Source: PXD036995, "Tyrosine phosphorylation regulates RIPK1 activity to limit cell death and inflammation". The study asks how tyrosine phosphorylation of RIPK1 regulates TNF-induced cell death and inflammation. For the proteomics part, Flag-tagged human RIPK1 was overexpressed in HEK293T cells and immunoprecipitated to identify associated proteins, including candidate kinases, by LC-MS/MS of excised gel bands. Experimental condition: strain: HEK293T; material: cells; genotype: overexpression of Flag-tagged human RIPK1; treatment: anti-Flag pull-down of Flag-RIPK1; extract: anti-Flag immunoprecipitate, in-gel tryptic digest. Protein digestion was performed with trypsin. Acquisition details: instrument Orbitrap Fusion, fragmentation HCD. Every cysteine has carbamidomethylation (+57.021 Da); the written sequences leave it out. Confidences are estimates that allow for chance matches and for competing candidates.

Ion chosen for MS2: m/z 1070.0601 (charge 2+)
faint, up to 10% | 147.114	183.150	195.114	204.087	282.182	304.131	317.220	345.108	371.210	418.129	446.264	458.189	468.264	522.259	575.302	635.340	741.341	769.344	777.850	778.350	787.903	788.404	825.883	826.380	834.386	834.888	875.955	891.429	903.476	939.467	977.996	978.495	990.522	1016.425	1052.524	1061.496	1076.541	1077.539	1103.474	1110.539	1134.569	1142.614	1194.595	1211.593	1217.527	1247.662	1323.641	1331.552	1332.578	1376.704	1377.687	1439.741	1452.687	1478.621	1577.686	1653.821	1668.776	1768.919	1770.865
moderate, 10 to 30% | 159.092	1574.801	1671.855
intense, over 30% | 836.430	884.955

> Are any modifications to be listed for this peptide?
Nope.

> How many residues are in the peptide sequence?
21 residues.

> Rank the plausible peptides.
1) IAWPPPTELGSSGSALEEGIK (almost certain)

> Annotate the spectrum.
147.114 y1, 159.092 imm(W), 195.114 internal PP, 317.220 y3, 371.210 b3, 446.264 y4, 468.264 b4, 522.259 internal PPPTE, 575.302 y5, 635.340 internal PPPTEL, 787.903 y16^2, 788.404 y16^2 iso1, 836.430 y17^2, 875.955 y18-H2O^2, 884.955 y18^2, 903.476 y9, 977.996 y19^2, 978.495 y19^2 iso1, 990.522 y10, 1077.539 y11, 1134.569 y12, 1247.662 y13, 1376.704 y14, 1574.801 y16, 1671.855 y17, 1768.919 y18
Another precursor seems to contribute: SSFLQVFNNSPDESSYYR (2+), giving 1103.474 y9, 1331.552 y11, 1478.621 y12, 1577.686 y13